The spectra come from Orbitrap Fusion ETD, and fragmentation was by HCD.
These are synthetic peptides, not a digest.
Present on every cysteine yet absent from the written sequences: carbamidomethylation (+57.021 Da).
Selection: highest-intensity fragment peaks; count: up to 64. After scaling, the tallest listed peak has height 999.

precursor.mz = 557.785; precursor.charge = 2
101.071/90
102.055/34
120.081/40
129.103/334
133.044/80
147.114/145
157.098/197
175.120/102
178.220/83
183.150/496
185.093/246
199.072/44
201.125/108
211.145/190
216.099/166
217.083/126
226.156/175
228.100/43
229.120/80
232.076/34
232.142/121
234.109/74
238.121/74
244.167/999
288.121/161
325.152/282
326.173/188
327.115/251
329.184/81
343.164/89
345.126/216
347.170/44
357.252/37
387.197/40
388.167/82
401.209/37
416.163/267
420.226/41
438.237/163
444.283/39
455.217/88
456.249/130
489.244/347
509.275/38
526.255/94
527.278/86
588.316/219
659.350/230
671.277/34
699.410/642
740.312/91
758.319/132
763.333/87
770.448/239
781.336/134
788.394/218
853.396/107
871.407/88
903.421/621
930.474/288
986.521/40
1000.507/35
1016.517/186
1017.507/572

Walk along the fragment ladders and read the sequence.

The precursor, m/z 557.785 with charge state 2+, has neutral mass 1113.555 Da.

y ions: C-terminus first, starting mass water plus a proton (19.018):
y1 147.114: +128.096 = K
y2 244.167: +97.053 = P
y3 357.252: +113.085 = L/I
y4 444.283: +87.031 = S
y ion 699.410: +255.127 = a gap, left open
y ion 770.448: +71.038 = A
y ion 930.474: +160.026 = C(+57.02)
y ion 1017.507: +87.033 = S
From the final y ion to the full peptide (MH+): 97.06 = P

The b ladder begins at 1.007 (a proton) and is read from the N-terminus:
b2 185.093: +184.086 = perhaps P + S (order unknown)
b3 345.126: +160.033 = C(+57.02)
b4 416.163: +71.037 = A
b ion 671.277: +255.114 = a gap, left open
b ion 758.319: +87.042 = S
b ion 871.407: +113.088 = L/I
End of the b ladder to MH+ - H2O: 225.15 = perhaps K + P (order unknown)

These steps get as far as PSCA[gap 255.114]SLPK, leaving the gaps open. Mass does not tell L from I, so L stands for either.

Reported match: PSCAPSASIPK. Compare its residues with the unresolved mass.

PSA accounts for the 255.114 gap (calc. 255.122).
Calculated mass 1113.549 Da; observed 1113.555 Da.

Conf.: firm
Marked peaks: 129.10 -> y1-H2O | 133.04 -> imm C(cam) | 147.11 -> y1 | 157.10 -> a2 | 183.15 -> internal-IP-CO | 185.09 -> b2 | 201.13 -> internal-SI | 211.15 -> internal-IP | 226.16 -> y2-H2O | 232.08 -> internal-CA | 244.17 -> y2 | 327.12 -> b3-H2O | 343.16 -> internal-PSAS | 345.13 -> b3 | 357.25 -> y3 | 388.17 -> a4 | 416.16 -> b4 | 444.28 -> y4 | 456.25 -> internal-PSASI | 671.28 -> b7 | 699.41 -> y7 | 740.31 -> b8-H2O | 758.32 -> b8 | 770.45 -> y8 | 853.40 -> b9-H2O | 871.41 -> b9 | 930.47 -> y9 | 1017.51 -> y10